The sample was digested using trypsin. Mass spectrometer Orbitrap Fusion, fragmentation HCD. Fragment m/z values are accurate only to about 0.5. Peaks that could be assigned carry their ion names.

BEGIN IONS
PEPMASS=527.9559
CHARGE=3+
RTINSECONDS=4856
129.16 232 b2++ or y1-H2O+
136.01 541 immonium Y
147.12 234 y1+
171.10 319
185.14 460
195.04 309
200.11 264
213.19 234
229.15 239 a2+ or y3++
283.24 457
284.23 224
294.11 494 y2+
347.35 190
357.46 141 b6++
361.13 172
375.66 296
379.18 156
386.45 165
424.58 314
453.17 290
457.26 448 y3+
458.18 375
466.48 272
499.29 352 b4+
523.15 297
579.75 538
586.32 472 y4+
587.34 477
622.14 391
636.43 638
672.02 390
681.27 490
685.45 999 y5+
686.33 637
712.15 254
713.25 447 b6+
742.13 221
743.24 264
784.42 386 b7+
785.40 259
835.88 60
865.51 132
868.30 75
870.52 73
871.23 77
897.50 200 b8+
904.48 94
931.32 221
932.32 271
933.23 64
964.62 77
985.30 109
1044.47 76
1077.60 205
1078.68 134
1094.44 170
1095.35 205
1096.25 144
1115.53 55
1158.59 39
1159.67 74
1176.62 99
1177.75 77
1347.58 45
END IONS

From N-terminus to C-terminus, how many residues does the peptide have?
13 residues.

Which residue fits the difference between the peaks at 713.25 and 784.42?
The residue matching the gap of 71.17 is alanine (A), residue mass 71.04.

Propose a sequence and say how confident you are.
KQELVDALVEYFK
Assignment confidence: firm
Alternative assignments: none in contention